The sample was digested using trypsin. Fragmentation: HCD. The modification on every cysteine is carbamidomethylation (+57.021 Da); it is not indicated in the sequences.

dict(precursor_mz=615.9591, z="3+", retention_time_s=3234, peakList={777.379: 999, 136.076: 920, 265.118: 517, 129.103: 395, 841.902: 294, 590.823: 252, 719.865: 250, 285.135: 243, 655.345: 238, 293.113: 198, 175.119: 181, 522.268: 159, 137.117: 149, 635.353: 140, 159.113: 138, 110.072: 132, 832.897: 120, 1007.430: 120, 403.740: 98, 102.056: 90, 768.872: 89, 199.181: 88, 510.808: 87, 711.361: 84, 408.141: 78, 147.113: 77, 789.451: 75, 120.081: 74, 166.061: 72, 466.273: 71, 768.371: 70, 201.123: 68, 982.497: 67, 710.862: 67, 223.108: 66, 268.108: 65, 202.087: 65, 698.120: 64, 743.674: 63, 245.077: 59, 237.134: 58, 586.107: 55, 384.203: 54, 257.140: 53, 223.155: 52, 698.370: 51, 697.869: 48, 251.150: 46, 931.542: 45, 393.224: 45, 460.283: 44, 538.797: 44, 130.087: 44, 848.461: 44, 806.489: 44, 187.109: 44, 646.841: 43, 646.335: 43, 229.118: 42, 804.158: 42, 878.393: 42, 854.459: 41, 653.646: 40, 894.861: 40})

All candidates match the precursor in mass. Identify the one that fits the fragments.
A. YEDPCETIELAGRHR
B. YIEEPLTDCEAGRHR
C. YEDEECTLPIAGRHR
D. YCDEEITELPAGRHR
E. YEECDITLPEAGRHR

The answer is C.

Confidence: 99%
Peak identities: 175.119 is y1 | 403.740 is y7(2+) | 460.283 is y8(2+) | 510.808 is y9(2+) | 590.823 is y10(2+) | 655.345 is y11(2+) | 719.865 is y12(2+) | 777.379 is y13(2+) | 841.902 is y14(2+) | 293.113 is b2 | 408.141 is b3 | 789.451 is y7-17 | 646.335 is y11-18(2+) | 710.862 is y12-18(2+) | 768.371 is y13-18(2+) | 768.872 is y13-17(2+) | 832.897 is y14-18(2+) | 265.118 is a2 | 245.077 is internal ED | 102.056 is immonium E | 110.072 is immonium H | 136.076 is immonium Y | 646.841 is y11-18(2+)+i | 711.361 is y12-18(2+)+i